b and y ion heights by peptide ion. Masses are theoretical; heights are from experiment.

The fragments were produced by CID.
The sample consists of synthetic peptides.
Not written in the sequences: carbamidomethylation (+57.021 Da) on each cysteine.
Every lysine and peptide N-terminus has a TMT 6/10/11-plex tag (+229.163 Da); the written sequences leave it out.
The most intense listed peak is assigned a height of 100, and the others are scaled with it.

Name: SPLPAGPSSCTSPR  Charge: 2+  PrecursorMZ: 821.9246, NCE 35
272.172 2 y2
317.202 31 b1
359.204 3 y3
414.255 12 b2
446.203 2 y8++
460.251 3 y4
474.714 3 y9++
510.232 1 y10++
527.339 46 b3
558.759 25 y11++
615.301 2 y12++
620.282 4 y5
624.392 3 b4
663.827 5 y13++
695.429 15 b5
707.314 7 y6
752.450 13 b6
794.346 13 y7
849.503 4 b7
891.399 16 y8
936.535 3 b8
948.420 28 y9
1019.457 10 y10
1023.567 3 b9
1116.510 100 y11
1183.598 3 b10
1229.594 8 y12
1284.646 5 b11
1326.647 71 y13
1371.678 6 b12
1468.730 5 b13

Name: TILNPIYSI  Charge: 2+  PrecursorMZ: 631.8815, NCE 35
219.134 24 y2
382.197 36 y3
557.386 61 b3
592.334 33 y5
671.429 48 b4
706.377 9 y6
881.566 100 b6
1044.629 79 b7

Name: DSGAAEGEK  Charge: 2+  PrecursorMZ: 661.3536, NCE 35
345.197 43 b1
346.195 5 y4++
376.276 54 y1
432.229 27 b2
445.743 1 y7++
489.251 19 b3
505.318 11 y2
560.288 38 b4
562.340 100 y3
631.325 88 b5
691.382 25 y4
760.367 83 b6
762.419 37 y5
817.389 9 b7
833.457 15 y6
890.478 40 y7
946.432 43 b8
977.510 70 y8

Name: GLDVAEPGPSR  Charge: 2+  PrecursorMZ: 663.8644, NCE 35
287.192 4 b1
321.664 1 y6++
400.276 5 b2
513.278 100 y5
515.303 56 b3
614.371 13 b4
642.321 3 y6
685.408 18 b5
713.358 5 y7
812.426 43 y8
814.451 89 b6
927.453 6 y9
968.525 4 b8
1040.537 2 y10
1152.610 2 b10